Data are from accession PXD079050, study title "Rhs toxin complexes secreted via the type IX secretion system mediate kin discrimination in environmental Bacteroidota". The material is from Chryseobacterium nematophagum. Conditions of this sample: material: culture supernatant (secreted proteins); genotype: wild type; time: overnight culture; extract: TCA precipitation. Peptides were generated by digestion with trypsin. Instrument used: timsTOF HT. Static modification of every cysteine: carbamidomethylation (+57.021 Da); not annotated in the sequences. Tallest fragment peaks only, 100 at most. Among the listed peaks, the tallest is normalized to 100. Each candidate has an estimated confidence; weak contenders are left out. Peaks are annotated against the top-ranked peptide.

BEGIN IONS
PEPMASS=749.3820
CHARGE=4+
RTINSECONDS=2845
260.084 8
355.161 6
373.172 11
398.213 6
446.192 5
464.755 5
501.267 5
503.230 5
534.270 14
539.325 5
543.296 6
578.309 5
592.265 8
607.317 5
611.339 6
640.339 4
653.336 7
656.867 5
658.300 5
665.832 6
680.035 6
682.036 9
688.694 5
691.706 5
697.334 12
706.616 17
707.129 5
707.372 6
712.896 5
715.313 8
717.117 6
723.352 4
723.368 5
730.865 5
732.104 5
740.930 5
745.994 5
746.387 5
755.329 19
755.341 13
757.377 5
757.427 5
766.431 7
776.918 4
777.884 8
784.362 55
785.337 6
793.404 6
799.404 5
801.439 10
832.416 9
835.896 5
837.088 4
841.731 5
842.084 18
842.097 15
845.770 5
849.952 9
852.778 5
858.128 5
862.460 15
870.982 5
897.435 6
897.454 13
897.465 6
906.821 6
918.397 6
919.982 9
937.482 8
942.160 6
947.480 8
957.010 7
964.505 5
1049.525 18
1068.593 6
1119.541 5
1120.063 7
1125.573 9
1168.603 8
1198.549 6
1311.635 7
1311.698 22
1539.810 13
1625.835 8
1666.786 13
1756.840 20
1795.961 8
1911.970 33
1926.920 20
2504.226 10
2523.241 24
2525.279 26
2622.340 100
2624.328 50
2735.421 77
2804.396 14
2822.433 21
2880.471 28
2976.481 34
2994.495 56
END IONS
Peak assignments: 534.270 [y4], 697.334 [y5], 784.362 [y6], 897.454 [y7], 1198.549 [y9], 1311.635 [y10], 777.884 [y12(2+)], 1756.840 [y14], 1926.920 [y16], 1119.541 [y19(2+)], 2523.241 [y21], 2622.340 [y22], 2735.421 [y23], 2822.433 [y24], 260.084 [b3], 373.172 [b4], 757.377 [b7], 1125.573 [b11], 1911.970 [b18], 1049.525 [b19(2+)], 2804.396 [y24-H2O], 355.161 [b4-H2O], 937.482 [b9-H2O], 611.339 [b12-NH3(2+)], 947.480 [b18-H2O(2+)], 2994.495 [prec]
Proposed sequence: DGSLVERPTIGLSDKDIDWLSYHYSK, 99%
Modifications: none
Elemental formula: C134H204N34O44
Share of listed intensity explained: 47%
Cleavages seen: 16 of 25
Neutral mass: 2993.499 Da
Order taken from the database: D1-G2, E6-R7, P8-I10, S13-D14, K15-D16, H23-K26
Looks chimeric with: VPAINPLNGYEYYYSTDNR (3+, m/z 750.35): 592.265 [y5], 755.329 [y6], 918.397 [y7], 1168.603 [b11]